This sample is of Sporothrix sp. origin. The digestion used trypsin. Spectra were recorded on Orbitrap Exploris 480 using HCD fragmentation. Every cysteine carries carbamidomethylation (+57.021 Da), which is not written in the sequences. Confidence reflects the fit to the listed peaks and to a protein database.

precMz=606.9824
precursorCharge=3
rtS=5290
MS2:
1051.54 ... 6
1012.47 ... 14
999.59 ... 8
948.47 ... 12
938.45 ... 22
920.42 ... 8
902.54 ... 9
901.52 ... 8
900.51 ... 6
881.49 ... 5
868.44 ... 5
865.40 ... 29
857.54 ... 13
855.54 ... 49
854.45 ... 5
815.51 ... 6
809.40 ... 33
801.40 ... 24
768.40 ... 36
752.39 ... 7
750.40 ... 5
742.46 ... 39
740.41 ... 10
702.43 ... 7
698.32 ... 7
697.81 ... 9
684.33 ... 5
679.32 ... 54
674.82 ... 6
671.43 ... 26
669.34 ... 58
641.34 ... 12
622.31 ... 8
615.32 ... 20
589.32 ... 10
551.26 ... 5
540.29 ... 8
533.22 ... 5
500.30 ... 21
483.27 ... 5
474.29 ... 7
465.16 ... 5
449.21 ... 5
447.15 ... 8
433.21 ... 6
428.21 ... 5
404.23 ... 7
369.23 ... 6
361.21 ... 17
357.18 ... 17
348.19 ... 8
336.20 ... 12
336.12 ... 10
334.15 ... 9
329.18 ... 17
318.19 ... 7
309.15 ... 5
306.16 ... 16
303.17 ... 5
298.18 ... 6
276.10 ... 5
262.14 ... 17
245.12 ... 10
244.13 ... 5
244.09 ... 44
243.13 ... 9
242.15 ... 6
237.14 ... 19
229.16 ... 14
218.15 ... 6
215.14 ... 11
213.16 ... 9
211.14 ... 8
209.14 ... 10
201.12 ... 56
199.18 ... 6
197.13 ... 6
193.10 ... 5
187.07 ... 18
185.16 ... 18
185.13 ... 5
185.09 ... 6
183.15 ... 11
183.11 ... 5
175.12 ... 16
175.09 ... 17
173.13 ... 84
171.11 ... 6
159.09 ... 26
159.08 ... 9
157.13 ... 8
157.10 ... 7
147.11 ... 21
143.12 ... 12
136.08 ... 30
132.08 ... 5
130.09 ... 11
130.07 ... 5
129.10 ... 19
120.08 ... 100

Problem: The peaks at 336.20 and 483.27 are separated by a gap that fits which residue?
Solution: The two peaks differ by 147.07; this matches phenylalanine (F), residue mass 147.07.

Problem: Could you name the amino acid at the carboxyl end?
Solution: That is lysine (K).

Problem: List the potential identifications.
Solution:
1) HVVFGEVLEGYDIVDK | 99%

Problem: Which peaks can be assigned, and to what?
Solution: imm(F) = 120.08, y1-H2O = 129.10, y1-NH3 = 130.09, imm(Y) = 136.08, y1 = 147.11, a2 = 209.14, b2 = 237.14, y2-H2O = 244.13, y2-NH3 = 245.12, y2 = 262.14, b3-H2O = 318.19, int. GYD = 336.12, b3 = 336.20, y3 = 361.21, int. VFGE = 433.21, int. EGYD = 465.16, y4 = 474.29, b4 = 483.27, b5 = 540.29, y5 = 589.32, a6 = 641.34, b6 = 669.34, a7 = 740.41, b7-H2O = 750.40, y6 = 752.39, b7 = 768.40, y7 = 809.40, b8 = 881.49, y8 = 938.45, y9 = 1051.54

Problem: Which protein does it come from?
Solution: Peptidyl-prolyl cis-trans isomerase (CPR2, A0ABP0E4A5, Sporothrix epigloea), residues 158 to 173.

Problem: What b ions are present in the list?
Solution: b2, b3, b4, b5, b6, b7 and b8.